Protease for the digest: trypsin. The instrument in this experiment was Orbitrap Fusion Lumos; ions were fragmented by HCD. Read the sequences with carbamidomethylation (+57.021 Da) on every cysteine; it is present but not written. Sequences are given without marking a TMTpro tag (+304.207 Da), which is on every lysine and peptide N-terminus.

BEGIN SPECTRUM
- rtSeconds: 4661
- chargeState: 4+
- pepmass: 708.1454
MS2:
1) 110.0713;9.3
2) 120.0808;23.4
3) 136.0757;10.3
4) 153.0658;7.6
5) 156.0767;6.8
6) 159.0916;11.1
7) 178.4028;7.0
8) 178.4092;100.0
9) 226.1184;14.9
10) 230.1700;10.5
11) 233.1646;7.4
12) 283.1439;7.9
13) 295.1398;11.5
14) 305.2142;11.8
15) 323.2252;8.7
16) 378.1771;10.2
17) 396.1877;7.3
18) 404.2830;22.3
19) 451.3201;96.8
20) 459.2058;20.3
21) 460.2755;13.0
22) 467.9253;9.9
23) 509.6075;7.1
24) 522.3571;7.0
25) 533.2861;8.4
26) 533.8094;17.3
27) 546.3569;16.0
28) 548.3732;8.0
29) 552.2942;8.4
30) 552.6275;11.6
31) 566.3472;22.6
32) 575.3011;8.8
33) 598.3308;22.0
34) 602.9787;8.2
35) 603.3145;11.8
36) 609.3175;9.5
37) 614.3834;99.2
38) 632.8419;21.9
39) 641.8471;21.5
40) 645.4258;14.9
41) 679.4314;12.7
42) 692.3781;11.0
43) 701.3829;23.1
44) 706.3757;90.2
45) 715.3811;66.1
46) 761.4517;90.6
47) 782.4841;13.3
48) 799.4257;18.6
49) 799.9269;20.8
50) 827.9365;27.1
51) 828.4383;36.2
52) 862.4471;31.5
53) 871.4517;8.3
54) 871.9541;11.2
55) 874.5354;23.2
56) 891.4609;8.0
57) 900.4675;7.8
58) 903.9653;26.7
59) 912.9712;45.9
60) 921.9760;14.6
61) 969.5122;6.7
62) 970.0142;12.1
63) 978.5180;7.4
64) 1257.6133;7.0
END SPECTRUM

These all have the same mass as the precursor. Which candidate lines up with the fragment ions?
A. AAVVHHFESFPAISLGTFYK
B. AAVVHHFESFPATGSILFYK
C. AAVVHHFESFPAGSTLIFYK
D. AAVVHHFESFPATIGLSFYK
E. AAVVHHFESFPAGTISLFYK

Answer: C
Matched b and y ions by option: 14 for A, 18 for B, 20 for C, 15 for D and 18 for E.

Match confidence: 0.99
Marked peaks: 110.0713: imm(H) | 120.0808: imm(F) | 136.0757: imm(Y) | 226.1184: int(PAG) | 305.2142: tag ion | 451.3201: y1 | 460.2755: b6²⁺ | 509.6075: b11³⁺ | 533.2861: b12³⁺ | 533.8094: b7²⁺ | 546.3569: b3 | 552.2942: b13³⁺ | 552.6275: b13³⁺+i | 598.3308: b8²⁺ | 614.3834: y2 | 632.8419: b9-H2O²⁺ | 641.8471: b9²⁺ | 645.4258: b4 | 706.3757: b10-H2O²⁺ | 715.3811: b10²⁺ | 761.4517: y3 | 782.4841: b5 | 799.4257: b12²⁺ | 799.9269: b12²⁺+i | 827.9365: b13²⁺ | 828.4383: b13²⁺+i | 862.4471: b14-H2O²⁺ | 871.4517: b14²⁺ | 871.9541: b14²⁺+i | 874.5354: y4 | 912.9712: b15-H2O²⁺ | 921.9760: b15²⁺ | 969.5122: b16-H2O²⁺ | 970.0142: b16-H2O²⁺+i | 978.5180: b16²⁺